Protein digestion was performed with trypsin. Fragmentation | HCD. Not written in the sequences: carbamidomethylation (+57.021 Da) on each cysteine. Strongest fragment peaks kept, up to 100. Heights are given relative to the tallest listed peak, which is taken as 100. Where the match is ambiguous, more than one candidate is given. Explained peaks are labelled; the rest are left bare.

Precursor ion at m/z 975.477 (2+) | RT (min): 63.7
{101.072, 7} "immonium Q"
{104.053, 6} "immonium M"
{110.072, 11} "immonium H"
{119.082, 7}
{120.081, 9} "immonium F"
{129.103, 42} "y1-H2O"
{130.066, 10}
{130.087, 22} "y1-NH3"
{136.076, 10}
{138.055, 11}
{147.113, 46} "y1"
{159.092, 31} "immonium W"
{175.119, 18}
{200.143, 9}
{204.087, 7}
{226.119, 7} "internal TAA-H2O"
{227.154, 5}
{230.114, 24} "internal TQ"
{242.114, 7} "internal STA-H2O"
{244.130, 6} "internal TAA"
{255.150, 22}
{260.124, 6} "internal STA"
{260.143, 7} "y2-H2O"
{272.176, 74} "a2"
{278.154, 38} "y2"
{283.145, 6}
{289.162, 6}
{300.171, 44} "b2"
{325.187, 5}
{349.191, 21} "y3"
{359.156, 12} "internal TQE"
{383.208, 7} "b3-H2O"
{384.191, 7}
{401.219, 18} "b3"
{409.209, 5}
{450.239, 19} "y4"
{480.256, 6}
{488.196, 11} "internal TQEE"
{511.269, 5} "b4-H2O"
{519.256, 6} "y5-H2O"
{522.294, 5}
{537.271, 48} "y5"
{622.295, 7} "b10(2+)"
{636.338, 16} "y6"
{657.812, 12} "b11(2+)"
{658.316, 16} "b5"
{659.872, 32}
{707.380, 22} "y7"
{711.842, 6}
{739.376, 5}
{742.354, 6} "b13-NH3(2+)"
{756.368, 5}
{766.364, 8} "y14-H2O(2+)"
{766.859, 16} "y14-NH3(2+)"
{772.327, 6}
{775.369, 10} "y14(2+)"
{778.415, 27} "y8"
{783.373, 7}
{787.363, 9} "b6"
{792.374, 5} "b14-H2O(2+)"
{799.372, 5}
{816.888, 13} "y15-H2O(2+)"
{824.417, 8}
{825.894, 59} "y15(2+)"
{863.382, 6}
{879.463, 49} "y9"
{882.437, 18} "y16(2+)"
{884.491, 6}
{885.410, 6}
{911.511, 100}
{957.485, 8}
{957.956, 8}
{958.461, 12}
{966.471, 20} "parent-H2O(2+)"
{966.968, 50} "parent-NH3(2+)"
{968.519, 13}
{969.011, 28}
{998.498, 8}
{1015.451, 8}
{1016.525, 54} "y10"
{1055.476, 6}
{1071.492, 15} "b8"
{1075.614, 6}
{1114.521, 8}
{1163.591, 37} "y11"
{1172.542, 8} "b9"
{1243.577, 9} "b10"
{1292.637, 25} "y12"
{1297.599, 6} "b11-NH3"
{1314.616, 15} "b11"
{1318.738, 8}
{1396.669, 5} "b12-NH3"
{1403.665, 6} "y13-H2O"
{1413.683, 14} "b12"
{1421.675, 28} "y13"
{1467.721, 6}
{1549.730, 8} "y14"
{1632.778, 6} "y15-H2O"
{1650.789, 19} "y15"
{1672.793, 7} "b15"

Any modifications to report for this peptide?
The answer is no.

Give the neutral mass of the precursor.
The neutral mass is 1948.939 Da, from (m/z − 1.00728) × 2.

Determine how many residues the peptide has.
The peptide has 17 residues.

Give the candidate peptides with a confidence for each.
WLTQEEFHTAAVSTAMK - 0.99

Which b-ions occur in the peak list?
b2, b3, b5, b6, b8, b9, b10, b11, b12 and b15.

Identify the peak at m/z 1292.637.
Peak m/z 1292.637 -> y12: the last 12 residues (EFHTAAVSTAMK), charge 1+.

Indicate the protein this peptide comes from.
Adenine DNA glycosylase (MUTYH, Q9UIF7), residues 472 to 488.